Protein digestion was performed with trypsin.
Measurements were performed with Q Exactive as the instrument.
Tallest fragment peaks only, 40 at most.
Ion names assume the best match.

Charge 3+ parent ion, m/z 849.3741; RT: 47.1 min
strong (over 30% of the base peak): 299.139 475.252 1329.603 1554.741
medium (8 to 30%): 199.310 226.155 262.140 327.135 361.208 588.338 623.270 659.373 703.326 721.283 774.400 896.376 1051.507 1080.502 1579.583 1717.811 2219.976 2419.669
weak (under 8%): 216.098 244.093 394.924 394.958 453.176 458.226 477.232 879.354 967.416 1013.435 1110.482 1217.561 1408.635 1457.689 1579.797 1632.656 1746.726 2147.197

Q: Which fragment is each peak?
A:
299.139,a2
1554.741,y13
475.252,y4
1329.603,y11
2219.976,y19
262.140,y2
1717.811,y14
226.155,internal PK
659.373,y6
327.135,b2
588.338,y5
774.400,y7
1051.507,y9
361.208,y3
1110.482,y19^2+
458.226,y4-NH3
1457.689,y12
216.098,internal NE-CO
244.093,internal NE

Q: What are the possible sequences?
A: YYGNESDYPKYDNYDAINVDK (confident, 99%)